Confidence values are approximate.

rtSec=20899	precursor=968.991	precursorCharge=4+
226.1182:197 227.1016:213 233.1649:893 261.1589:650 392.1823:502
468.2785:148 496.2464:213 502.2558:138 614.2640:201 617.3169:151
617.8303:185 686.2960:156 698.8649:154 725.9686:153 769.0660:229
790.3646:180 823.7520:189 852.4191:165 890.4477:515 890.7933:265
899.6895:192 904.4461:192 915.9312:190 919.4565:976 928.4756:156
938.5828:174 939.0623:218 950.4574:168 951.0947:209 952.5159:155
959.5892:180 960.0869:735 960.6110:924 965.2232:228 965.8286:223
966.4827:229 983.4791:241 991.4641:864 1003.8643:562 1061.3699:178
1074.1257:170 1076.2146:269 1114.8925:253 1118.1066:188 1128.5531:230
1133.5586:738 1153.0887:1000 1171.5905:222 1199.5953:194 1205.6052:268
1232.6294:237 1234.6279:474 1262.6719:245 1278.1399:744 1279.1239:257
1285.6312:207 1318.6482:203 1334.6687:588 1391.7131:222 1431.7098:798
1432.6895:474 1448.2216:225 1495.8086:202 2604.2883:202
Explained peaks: 991.4641 = y(8) | 496.2464 = y(8)++ | 919.4565 = y(16)++ | 1153.0887 = y(20)++ | 769.0660 = y(20)+++ | 1234.6279 = y(21)++ +Y | 1278.1399 = y(22)++ +S | 852.4191 = y(22)+++ | 1334.6687 = y(23)++ +L | 1448.2216 = y(25)++ +NI | 965.8286 = y(25)+++ | 261.1589 = b(2) +FL | 1318.6482 = b(12) | 790.3646 = y(6)-NH3 | 1495.8086 = y(26)-H2O++ | 1171.5905 = b(21)-H2O++ | 233.1649 = a(2) | 468.2785 = internal PELK
ID: FLTN[+0.9840]GNGC[+57.0215]INILSYPELKPVQSINAHPSNC[+57.0215]IC[+57.0215]IK
Certainty: long shot
Not ruled out: FLTNGN[+0.9840]GC[+57.0215]INILSYPELKPVQSINAHPSNC[+57.0215]IC[+57.0215]IK, long shot; FLTNGNGC[+57.0215]INILSYPELKPVQSINAHPSNC[+57.0215]IC[+57.0215]IK via the M+1 peak, long shot
Measured neutral mass: 3871.935 Da

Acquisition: The sample was prepared from Homo sapiens. The sample: material: cell lysate tryptic digest; method: 1D RP UHPLC-MS/MS, 600 min gradient. How were the ions fragmented? By HCD.